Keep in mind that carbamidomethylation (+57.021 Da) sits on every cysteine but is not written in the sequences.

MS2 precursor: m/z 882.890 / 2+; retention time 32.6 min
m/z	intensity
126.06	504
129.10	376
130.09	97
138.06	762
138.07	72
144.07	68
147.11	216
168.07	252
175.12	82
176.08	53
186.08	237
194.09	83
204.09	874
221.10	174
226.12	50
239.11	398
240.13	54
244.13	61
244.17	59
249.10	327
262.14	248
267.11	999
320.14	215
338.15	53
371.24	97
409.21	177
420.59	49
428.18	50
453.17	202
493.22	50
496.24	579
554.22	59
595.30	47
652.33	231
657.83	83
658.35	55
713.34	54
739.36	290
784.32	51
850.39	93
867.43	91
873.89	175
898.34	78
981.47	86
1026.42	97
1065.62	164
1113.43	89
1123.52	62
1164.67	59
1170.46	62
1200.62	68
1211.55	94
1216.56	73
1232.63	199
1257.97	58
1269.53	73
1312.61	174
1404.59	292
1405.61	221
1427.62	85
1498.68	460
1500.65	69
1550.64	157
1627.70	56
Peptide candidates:
  HEADTTENQSGVSFDK, probability 0.99
Modifications: none
Molecular formula: C72H109N21O31
Share of listed intensity explained: 55%
Species: Homo sapiens
Residues the ladder does not order: T6-E7
What each peak is: 129.10 (y1-H2O) | 130.09 (y1-NH3) | 147.11 (y1) | 239.11 (a2) | 244.13 (y2-H2O) | 249.10 (b2-H2O) | 262.14 (y2) | 267.11 (b2) | 320.14 (b3-H2O) | 338.15 (b3) | 409.21 (y3) | 453.17 (b4) | 496.24 (y4) | 554.22 (b5) | 595.30 (y5) | 652.33 (y6) | 739.36 (y7) | 784.32 (b7) | 850.39 (y8-NH3) | 867.43 (y8) | 873.89 (prec-H2O++) | 898.34 (b8) | 981.47 (y9) | 1026.42 (b9) | 1113.43 (b10) | 1170.46 (b11) | 1211.55 (y11) | 1269.53 (b12) | 1312.61 (y12) | 1427.62 (y13) | 1498.68 (y14) | 1627.70 (y15)

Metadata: Sample source (organism): Homo sapiens. Sample details: material: colon mucosa biopsy (sigmoid); clinical group: ulcerative colitis (non-inflamed tissue); method: nanoLC C18, Q Exactive Plus, positive DDA, label-free. Spectra were acquired by HCD fragmentation.